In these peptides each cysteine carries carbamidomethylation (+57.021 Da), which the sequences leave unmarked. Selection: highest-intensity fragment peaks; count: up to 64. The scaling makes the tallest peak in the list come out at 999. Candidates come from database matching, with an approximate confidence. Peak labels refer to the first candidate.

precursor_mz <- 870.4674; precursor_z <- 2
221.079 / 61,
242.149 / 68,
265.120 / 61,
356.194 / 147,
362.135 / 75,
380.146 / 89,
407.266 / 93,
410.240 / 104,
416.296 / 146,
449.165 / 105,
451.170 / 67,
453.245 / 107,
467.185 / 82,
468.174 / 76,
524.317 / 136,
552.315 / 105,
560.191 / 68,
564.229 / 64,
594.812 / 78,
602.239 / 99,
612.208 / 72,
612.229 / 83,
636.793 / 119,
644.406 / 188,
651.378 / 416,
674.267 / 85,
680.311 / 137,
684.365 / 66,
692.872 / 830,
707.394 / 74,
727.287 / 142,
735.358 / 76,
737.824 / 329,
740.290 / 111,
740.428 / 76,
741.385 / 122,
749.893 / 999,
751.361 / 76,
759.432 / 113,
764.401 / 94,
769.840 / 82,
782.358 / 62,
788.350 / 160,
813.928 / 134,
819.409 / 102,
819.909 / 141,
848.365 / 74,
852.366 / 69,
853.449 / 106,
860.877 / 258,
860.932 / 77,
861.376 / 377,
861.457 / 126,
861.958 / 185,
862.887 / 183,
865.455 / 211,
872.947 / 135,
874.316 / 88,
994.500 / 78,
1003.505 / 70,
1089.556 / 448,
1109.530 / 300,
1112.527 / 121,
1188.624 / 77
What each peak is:
- b2, 242.149
- b3, 356.194
- int(NPVV), 410.240
- y3, 416.296
- b4, 453.245
- a5, 524.317
- b5, 552.315
- y10^2, 594.812
- y5, 644.406
- b6, 651.378
- y12-NH3^2, 684.365
- y12^2, 692.872
- y13-NH3^2, 741.385
- y13^2, 749.893
- y6, 759.432
- y14^2, 813.928
- prec-H2O^2, 861.457
- prec-NH3^2, 861.958
- y9, 1089.556
- y10, 1188.624
Putative IDs:
  IQNPVVSNEDLDKIR - confident, 99%
Formula: C74H126N22O26; Error: -0.6 ppm; Explained intensity: 47%; Bond coverage: 9 of 14; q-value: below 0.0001; Stretches of unproven order: S7-E9, L11-D12, K13-R15

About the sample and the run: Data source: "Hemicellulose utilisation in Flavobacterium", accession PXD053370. The sample under study is from Flavobacterium sp. F52. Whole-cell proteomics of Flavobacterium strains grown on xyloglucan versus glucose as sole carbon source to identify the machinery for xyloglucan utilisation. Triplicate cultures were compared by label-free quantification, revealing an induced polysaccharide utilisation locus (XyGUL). Sample conditions: strain: DSM2064 (UW101); material: whole cells; medium: minimal A medium with xyloglucan. The peptides come from proteins digested with trypsin. Instrument | Orbitrap Fusion.